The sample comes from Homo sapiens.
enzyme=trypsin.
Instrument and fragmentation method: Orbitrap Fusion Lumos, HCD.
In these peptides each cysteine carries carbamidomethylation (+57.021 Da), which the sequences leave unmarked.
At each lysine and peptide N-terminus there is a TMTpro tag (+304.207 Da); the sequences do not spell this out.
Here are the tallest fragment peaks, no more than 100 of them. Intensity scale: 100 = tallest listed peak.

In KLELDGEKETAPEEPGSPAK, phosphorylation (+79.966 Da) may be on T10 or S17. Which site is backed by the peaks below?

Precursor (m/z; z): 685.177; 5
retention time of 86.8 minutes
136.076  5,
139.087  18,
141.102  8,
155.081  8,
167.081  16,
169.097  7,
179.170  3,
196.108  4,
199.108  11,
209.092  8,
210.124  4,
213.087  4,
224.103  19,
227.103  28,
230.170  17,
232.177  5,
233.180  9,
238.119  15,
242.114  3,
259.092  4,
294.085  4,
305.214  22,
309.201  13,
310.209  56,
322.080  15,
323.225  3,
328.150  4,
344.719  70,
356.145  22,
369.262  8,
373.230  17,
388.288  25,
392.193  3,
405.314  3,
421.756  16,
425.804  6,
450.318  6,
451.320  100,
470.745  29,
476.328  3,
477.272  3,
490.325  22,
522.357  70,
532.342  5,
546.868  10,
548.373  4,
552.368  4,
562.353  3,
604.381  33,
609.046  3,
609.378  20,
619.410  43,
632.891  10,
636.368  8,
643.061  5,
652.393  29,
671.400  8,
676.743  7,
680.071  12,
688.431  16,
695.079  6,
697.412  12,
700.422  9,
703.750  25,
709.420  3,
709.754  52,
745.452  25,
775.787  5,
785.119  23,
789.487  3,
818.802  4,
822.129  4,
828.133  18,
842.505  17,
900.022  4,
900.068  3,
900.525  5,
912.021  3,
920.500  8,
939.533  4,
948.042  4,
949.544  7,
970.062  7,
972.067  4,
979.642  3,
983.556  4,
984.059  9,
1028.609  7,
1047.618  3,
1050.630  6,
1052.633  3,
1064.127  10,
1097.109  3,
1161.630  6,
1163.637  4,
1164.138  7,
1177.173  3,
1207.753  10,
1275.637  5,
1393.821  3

For y6²⁺ at 470.745, b11³⁺ at 709.754 and b13³⁺ at 785.119, S17 gives a match and placement on T10 gives none. The residue carrying it is S17: KLELDGEKETAPEEPGS[Phospho]PAK.

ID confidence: almost certain, 99%
Identified fragments: 141.102 int(AP-CO) | 155.081 int(PG) | 169.097 int(AP) | 199.108 int(PE-CO) | 209.092 int(PE-H2O) | 227.103 int(PE) | 259.092 int(EE) | 305.214 whole tag | 310.209 y3²⁺ | 322.080 int(PGS[Phospho]) | 344.719 y4-H3PO4²⁺ | 356.145 int(PEE) | 369.262 b1²⁺ | 373.230 y5-H3PO4²⁺ | 421.756 y6-H3PO4²⁺ | 425.804 b2²⁺ | 451.320 y1 | 470.745 y6²⁺ | 490.325 b3²⁺ | 522.357 y2 | 546.868 b4²⁺ | 562.353 int(EK) | 604.381 b5²⁺ | 609.378 b8³⁺ | 619.410 y3 | 632.891 b6²⁺ | 652.393 b9³⁺ | 688.431 y4-H3PO4 | 697.412 b7²⁺ | 709.754 b11³⁺ | 745.452 y5-H3PO4 | 785.119 b13³⁺ | 828.133 b14³⁺ | 842.505 y6-H3PO4 | 979.642 b3 | 1028.609 b10²⁺ | 1064.127 b11²⁺ | 1177.173 b13²⁺ | 1207.753 b5 | 1393.821 b7